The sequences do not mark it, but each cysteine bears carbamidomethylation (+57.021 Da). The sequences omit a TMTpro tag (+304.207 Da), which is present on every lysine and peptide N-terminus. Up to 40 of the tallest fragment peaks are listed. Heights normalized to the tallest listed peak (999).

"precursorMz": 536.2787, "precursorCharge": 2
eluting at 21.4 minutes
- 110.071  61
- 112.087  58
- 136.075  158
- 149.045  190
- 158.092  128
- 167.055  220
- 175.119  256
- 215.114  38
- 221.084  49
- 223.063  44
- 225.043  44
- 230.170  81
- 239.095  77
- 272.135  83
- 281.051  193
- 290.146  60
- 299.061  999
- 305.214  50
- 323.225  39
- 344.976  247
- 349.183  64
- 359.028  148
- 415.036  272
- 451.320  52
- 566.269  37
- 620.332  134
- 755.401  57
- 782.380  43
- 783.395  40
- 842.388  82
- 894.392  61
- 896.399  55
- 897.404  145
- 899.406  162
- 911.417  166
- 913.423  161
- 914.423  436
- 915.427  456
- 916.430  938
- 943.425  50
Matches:
1) GGSGGYGGR - 80%
2) none of these - 20%
Precursor neutral mass: 1070.543 Da
Ion assignments: 175.119 y1 +R, 566.269 y6, 620.332 b5, 783.395 b6 +Y, 158.092 y1-NH3, 215.114 y2-NH3, 272.135 y3-NH3, 755.401 a6, 112.087 R-NH3 immonium, 136.075 Y immonium, 305.214 cleaved tag

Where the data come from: The sample derives from Mus musculus. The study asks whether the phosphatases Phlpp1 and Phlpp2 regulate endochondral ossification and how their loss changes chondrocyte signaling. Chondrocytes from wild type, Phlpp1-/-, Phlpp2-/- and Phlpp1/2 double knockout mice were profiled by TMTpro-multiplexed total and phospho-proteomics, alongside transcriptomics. Sample details: material: chondrocytes; extract: total protein (unenriched); fraction: 07. Enzyme used for proteolysis: trypsin. Acquisition was done on Orbitrap Fusion Lumos.